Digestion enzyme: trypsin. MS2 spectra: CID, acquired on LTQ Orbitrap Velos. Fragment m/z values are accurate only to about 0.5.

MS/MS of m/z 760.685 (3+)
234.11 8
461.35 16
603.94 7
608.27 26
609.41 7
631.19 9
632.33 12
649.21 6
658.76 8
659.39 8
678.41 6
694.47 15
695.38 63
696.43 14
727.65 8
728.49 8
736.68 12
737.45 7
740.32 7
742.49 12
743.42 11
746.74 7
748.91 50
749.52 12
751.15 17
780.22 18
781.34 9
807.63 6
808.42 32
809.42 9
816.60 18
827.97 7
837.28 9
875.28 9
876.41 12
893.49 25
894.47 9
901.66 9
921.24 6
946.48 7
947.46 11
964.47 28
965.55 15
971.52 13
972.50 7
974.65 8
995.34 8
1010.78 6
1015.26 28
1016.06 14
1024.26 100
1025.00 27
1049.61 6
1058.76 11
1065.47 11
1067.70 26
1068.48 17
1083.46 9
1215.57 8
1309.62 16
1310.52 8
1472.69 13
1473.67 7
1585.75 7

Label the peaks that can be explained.
* 234.11 = y2+ +SK
* 461.35 = y4+ +QV
* 695.38 = y6+ +SM[Oxidation]
* 808.42 = y7+ +L
* 971.52 = y8+ +Y
* 1215.57 = y10+ +DE
* 658.76 = y11++ +T
* 694.47 = y12++ +A
* 751.15 = y13++ +L
* 816.60 = y14++ +M
* 995.34 = y17++ +EDL
* 649.21 = b5+
* 780.22 = b6+ +M
* 893.49 = b7+ +L
* 964.47 = b8+ +A
* 1065.47 = b9+ +T
* 1309.62 = b11+ +DE
* 1472.69 = b12+ +Y
* 736.68 = b12++
* 1585.75 = b13+ +L
* 837.28 = b14++ +S
* 974.65 = b16++ +M[Oxidation]Q
* 1024.26 = b17++ +V
* 678.41 = y6-NH3+
* 807.63 = y14-H2O++
* 632.33 = b5-NH3+
* 876.41 = b7-NH3+
* 946.48 = b8-H2O+
* 947.46 = b8-NH3+
* 827.97 = b14-H2O++
* 901.66 = b15-H2O++
* 1015.26 = b17-H2O++
* 1058.76 = b18-H2O++
* 608.27 = y5+ or y10++
* 1067.70 = b18++ or y18-H2O++
* 696.43 = y6+ iso1
* 781.34 = b6+ iso1
* 809.42 = y7+ iso1
* 894.47 = b7+ iso1
* 965.55 = b8+ iso1
* 972.50 = y8+ iso1
* 1310.52 = b11+ iso1
* 1473.67 = b12+ iso1

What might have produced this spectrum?
1. QYEDLMLATDEYLSM[Oxidation]QVSK (secure)

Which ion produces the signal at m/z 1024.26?
Ion b17++ is the peak at m/z 1024.26: the first 17 residues (QYEDLMLATDEYLSMQV), charge 2+.

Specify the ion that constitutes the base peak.
m/z 1024.26 is labelled b17++, which refers to the first 17 residues (QYEDLMLATDEYLSMQV), charge 2+.

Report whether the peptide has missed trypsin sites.
The peptide contains none.

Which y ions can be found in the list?
y2, y4, y6, y7, y8, y10, y11, y12, y13, y14 and y17.